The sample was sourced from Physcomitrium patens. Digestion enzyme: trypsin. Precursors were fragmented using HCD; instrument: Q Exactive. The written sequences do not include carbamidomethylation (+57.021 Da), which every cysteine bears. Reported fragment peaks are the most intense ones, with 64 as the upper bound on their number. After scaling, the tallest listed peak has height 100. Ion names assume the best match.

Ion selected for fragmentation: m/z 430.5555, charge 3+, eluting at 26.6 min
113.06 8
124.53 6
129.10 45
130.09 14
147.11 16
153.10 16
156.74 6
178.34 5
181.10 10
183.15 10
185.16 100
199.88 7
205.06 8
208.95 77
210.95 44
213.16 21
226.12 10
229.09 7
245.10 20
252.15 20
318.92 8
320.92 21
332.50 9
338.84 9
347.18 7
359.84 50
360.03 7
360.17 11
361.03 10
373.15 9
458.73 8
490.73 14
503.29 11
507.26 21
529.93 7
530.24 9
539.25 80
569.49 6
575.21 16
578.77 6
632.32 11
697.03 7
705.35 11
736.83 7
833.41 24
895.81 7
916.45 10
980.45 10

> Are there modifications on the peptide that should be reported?
Yep: oxidation on M4.

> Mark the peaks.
{"y1 +K": 147.11, "y5": 503.29, "y5++": 252.15, "y7 +SD": 705.35, "y9 +GA": 833.41, "y10 +M(ox)": 980.45, "y10++": 490.73, "y11++ +P": 539.25, "y11+++": 359.84, "b2 +VI": 213.16, "y1-H2O": 129.10, "y1-NH3": 130.09, "y10-CH4SO": 916.45, "y10-CH4SO++": 458.73, "y11-CH4SO++": 507.26, "y11-H2O++": 530.24, "a2": 185.16, "internal-GGN": 229.09, "internal-PM(ox)GA": 373.15, "internal-PM(ox)GASD": 575.21}

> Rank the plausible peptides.
VIPM(ox)GASDGGNKK (99%)